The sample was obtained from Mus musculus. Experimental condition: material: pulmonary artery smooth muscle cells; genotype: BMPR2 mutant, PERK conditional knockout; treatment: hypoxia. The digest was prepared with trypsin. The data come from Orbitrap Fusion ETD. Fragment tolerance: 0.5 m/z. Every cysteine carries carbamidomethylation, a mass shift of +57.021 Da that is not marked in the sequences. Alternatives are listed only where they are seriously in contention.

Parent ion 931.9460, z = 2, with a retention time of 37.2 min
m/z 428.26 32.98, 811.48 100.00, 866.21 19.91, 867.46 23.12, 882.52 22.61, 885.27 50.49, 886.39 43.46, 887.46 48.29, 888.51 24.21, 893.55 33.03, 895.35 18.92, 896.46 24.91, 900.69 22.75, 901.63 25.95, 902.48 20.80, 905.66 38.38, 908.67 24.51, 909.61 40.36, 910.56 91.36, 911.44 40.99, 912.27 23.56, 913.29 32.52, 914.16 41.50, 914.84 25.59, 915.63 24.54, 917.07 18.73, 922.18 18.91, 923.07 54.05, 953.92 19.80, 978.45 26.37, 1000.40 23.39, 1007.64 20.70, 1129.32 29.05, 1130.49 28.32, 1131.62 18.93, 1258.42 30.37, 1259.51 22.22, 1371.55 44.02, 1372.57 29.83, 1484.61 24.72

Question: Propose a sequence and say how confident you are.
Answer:
- IKHLLEEDGGSYWCR [very high, 99%]

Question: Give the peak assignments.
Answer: 811.48 (y13²⁺) | 885.27 (y7) | 923.07 (precursor-H2O²⁺) | 978.45 (b8) | 1000.40 (y8) | 1129.32 (y9) | 1258.42 (y10) | 1259.51 (y10 M+1) | 1371.55 (y11) | 1372.57 (y11 M+1) | 1484.61 (y12)